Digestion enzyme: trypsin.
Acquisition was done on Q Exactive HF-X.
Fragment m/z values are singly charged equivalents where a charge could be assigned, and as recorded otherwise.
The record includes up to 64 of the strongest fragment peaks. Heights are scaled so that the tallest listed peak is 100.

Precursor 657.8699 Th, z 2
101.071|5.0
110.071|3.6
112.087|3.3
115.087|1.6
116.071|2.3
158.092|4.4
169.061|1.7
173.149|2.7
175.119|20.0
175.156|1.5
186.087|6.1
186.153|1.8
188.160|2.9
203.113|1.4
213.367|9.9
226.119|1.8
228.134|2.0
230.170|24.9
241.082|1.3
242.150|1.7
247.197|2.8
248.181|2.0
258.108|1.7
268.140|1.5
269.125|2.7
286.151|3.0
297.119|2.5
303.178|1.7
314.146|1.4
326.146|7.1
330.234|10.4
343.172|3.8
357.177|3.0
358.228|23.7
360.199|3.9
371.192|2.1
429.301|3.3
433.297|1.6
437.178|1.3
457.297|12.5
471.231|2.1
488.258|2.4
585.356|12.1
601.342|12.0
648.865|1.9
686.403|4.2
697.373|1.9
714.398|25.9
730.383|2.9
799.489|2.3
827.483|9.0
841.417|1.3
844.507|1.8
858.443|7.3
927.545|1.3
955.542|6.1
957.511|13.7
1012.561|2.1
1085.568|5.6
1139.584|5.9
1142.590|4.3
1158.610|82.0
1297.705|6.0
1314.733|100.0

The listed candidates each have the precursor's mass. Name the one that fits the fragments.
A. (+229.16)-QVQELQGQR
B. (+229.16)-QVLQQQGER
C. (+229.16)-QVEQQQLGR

The answer is A, (+229.16)-QVQELQGQR. Matching the b and y ions to the spectrum gives 15 for A, 5 for B and 7 for C.

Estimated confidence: 99%
Peak labels: imm Q at 101.071, imm R-NH3 at 112.087, y1-NH3 at 158.092, y1 at 175.119, cleaved tag at 230.170, y2-NH3 at 286.151, y2 at 303.178, QGQ internal at 314.146, a1 at 330.234, y3-NH3 at 343.172, VQE internal at 357.177, b1 at 358.228, y3 at 360.199, QEL internal at 371.192, a2 at 429.301, b2 at 457.297, y4-NH3 at 471.231, y4 at 488.258, b3 at 585.356, y5 at 601.342, prec-H2O++ at 648.865, a4 at 686.403, b4-NH3 at 697.373, b4 at 714.398, y6 at 730.383, a5 at 799.489, b5 at 827.483, y7-NH3 at 841.417, y7 at 858.443, a6 at 927.545, b6 at 955.542, y8 at 957.511, b7 at 1012.561, prec at 1314.733